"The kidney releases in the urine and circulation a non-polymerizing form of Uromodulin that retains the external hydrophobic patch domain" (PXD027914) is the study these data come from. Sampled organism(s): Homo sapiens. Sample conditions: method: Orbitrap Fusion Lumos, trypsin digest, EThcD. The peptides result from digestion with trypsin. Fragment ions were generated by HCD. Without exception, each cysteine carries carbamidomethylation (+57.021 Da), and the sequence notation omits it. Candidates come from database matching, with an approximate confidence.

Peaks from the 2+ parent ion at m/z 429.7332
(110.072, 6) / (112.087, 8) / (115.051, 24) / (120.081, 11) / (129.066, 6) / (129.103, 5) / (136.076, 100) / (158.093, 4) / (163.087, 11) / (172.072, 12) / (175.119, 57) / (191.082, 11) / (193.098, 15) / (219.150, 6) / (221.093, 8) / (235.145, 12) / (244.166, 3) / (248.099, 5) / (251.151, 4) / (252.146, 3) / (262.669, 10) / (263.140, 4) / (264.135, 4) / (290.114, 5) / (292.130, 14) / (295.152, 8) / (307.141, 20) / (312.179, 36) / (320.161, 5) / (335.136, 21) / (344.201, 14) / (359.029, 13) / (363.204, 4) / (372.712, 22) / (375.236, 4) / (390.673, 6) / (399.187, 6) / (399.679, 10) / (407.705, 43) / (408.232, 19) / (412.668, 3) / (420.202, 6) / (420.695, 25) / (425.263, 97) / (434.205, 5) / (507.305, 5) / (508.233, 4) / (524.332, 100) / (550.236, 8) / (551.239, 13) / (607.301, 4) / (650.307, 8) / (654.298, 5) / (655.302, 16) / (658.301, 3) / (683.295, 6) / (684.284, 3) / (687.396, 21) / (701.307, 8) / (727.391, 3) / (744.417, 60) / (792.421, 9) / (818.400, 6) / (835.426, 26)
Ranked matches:
1. (carb)-AGYVLHR	highly likely
Modifications: carbamylation on the N-terminus; Elemental formula: C38H59N13O10; Monoisotopic mass: 857.4508 Da; Error: +1.2 ppm; Explained intensity: 68%; Bond coverage: 6 of 6; Source protein: Mannan-binding lectin serine protease 2 (MASP2, O00187); Location: 169-175; Taxon: Homo sapiens; Precursor neutral mass: 857.452 Da
Assigned peaks:
ion	m/z
imm. Y	136.076
y4	524.332
y3	425.263
y6	744.417
y1	175.119
y2	312.179
b1	115.051
y6^2	372.712
b3	335.136
y5	687.396
a3	307.141
y3-NH3	408.232
internal GY-CO	193.098
y5^2	344.201
internal YV-CO	235.145
b2	172.072
y4^2	262.669
imm. R-NH3	112.087
internal GY	221.093
y2-NH3	295.152
imm. H	110.072
b4	434.205
y4-NH3	507.305
internal GYV	320.161
internal YV	263.140
y1-NH3	158.093
internal LH	251.151
y6-NH3	727.391